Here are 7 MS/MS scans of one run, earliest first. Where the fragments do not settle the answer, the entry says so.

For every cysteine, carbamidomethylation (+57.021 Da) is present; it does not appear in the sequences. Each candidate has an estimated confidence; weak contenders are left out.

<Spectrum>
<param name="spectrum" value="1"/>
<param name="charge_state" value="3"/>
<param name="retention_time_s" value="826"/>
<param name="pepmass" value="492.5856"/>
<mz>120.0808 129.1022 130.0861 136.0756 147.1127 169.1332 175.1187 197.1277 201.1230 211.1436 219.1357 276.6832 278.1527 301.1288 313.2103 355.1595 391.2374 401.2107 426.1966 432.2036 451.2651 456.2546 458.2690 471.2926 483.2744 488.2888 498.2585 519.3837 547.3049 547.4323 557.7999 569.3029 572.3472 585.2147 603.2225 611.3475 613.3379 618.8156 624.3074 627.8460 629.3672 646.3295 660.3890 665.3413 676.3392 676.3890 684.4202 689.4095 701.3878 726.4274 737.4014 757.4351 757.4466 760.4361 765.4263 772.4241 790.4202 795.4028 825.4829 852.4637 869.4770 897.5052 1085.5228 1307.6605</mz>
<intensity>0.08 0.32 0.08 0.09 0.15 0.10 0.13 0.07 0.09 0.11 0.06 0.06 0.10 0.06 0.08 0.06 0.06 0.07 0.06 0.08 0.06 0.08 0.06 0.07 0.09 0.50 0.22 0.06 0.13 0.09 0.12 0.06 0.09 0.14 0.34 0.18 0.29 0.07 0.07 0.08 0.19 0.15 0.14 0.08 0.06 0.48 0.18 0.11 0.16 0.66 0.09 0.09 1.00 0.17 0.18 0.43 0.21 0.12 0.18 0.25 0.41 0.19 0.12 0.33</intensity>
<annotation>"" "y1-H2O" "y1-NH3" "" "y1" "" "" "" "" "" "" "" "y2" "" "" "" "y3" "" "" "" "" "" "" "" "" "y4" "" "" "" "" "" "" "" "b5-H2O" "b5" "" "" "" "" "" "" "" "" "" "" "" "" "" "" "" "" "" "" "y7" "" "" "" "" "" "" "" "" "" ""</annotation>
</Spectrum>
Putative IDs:
1) [+27.9949]-SDDKELSGKPLMK: 80%

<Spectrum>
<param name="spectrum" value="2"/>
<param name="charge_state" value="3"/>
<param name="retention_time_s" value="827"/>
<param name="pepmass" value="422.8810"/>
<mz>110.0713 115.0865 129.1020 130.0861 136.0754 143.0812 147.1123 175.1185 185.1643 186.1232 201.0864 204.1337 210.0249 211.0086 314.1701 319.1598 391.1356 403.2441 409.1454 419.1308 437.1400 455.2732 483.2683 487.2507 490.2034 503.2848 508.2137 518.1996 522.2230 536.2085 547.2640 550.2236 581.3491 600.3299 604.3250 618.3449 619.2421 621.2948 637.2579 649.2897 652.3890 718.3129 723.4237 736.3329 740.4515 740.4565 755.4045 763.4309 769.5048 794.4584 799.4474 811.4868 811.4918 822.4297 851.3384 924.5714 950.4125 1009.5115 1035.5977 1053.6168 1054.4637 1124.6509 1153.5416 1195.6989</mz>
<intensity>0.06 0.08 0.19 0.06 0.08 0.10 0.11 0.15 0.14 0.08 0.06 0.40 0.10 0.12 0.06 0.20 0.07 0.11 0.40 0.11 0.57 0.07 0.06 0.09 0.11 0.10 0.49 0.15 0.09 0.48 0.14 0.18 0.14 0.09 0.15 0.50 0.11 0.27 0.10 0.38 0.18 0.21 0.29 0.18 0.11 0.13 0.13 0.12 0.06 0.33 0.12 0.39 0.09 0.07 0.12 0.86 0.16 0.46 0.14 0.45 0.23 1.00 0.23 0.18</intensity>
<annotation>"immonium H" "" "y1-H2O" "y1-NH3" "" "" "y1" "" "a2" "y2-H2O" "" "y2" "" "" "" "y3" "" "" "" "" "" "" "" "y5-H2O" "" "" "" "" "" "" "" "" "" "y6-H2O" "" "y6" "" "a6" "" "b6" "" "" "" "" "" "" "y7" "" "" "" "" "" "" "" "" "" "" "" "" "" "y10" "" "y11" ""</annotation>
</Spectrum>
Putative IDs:
1) IVD[-18.0106]DSHISVDGK: 40%
2) IVDD[-18.0106]SHISVDGK: 40%
3) IVDDS[-18.0106]HISVDGK: 10%
Positional isomers that this scan does not fully resolve.
Species: Chlamydomonas reinhardtii

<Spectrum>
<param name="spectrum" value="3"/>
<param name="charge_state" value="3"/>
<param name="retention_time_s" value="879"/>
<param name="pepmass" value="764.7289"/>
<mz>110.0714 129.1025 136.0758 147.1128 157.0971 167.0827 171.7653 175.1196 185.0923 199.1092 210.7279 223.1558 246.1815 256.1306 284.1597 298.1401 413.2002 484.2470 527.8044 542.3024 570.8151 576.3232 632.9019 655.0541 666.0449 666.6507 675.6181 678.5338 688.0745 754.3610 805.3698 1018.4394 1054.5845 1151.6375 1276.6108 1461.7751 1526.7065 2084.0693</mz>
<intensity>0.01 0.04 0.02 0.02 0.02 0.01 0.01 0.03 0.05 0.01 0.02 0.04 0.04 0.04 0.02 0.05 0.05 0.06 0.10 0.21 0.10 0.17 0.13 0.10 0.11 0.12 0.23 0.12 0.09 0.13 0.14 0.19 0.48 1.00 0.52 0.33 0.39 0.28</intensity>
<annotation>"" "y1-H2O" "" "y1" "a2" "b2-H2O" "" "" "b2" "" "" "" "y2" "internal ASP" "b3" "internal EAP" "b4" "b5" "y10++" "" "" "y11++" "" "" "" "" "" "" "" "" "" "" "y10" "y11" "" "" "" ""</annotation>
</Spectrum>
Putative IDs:
1) SPVEAPEATTASPPSNAPVKDVK: 90%
Formula: C99H162N26O36
Theoretical neutral mass: 2291.1645 Da
Precursor error: +0.2 ppm
Matched intensity: 39%
Species: Chlamydomonas reinhardtii

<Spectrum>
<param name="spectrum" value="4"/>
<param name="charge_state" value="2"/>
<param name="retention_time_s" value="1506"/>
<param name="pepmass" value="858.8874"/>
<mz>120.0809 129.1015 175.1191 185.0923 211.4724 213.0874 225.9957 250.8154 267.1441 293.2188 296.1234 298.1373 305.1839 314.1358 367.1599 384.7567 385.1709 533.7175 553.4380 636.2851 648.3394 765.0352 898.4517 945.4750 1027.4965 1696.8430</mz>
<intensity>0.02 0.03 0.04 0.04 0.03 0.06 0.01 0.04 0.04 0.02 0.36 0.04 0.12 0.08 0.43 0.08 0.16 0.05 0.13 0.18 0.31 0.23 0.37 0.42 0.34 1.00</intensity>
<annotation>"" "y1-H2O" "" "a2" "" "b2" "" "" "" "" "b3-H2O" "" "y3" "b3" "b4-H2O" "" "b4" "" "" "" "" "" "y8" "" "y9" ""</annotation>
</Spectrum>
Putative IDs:
1) [+27.9949]-SPTAASM[+15.9949]ESYTLEGTK: 40%

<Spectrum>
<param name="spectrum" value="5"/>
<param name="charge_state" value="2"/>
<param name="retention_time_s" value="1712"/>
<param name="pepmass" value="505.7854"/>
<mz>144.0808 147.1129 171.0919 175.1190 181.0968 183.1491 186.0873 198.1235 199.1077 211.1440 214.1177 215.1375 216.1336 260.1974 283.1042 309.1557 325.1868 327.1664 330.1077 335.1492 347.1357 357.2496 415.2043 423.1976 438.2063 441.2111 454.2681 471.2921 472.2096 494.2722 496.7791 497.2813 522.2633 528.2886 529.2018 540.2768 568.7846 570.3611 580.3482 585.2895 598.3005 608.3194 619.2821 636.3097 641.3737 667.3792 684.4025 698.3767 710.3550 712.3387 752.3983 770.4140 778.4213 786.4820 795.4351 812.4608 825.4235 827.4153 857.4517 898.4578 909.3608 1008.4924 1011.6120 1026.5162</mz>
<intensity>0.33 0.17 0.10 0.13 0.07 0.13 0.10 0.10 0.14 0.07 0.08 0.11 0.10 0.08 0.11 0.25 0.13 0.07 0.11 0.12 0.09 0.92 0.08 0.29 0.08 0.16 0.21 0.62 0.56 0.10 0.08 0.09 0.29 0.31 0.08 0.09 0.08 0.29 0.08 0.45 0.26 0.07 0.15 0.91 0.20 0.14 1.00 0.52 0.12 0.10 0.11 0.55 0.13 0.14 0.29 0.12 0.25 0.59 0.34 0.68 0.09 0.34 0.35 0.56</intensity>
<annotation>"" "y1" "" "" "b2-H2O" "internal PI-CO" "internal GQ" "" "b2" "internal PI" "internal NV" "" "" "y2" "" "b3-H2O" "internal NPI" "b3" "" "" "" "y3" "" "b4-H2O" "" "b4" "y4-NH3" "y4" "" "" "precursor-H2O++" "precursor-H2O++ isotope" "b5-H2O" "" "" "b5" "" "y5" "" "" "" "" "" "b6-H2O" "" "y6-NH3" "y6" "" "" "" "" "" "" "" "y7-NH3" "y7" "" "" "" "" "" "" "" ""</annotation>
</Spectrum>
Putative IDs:
1) [+27.9949]-IGQNVNPIK: 85%
Formula: C44H75N13O14
Theoretical neutral mass: 1009.5556 Da
Precursor error: +0.6 ppm
Matched intensity: 44%
Species: Chlamydomonas reinhardtii

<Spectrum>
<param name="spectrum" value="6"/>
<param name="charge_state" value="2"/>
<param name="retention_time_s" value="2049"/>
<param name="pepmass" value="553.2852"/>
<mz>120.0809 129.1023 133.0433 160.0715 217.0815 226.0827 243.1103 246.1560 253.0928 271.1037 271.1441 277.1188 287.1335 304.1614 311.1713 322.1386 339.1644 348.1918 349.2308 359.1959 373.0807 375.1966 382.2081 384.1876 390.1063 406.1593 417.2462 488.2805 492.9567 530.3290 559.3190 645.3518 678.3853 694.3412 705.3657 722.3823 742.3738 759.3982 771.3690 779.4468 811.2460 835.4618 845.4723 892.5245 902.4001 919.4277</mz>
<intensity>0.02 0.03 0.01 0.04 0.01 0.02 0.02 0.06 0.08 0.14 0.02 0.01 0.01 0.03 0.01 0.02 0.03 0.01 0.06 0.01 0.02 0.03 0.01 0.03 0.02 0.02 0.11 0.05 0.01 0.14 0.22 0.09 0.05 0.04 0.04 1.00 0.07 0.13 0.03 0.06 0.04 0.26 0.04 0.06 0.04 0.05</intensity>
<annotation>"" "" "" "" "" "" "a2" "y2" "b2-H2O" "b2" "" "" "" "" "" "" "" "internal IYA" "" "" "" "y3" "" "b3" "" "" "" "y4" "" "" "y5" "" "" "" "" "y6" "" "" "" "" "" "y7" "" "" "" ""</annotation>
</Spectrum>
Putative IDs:
1) [+27.9949]-NQIYAIEAR: 90%
Formula: C48H76N14O16
Theoretical neutral mass: 1104.5564 Da
Precursor error: -0.5 ppm
Matched intensity: 58%
Species: Chlamydomonas reinhardtii

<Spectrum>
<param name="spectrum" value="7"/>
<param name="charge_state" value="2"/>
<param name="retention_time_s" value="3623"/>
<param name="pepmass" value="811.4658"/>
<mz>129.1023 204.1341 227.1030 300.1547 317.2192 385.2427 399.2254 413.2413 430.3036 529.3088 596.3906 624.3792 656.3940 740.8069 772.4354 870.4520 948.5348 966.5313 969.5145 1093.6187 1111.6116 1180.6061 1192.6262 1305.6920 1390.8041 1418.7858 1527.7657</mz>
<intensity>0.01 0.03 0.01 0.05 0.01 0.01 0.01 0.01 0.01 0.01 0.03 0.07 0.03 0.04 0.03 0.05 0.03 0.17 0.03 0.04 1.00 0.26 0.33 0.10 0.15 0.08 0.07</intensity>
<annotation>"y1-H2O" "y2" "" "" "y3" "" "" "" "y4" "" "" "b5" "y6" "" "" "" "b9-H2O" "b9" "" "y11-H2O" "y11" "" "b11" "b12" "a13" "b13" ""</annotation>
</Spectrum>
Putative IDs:
1) [+27.9949]-VRVQLPGTSPELLGK: 25%

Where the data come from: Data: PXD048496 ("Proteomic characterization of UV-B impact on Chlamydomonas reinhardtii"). Source species: Chlamydomonas reinhardtii. Sample details: material: cells, membrane-enriched pellet; treatment: UV-B; time: 16 h; medium: High Salt Medium. Cleavage enzyme: trypsin. Acquired on Q Exactive HF.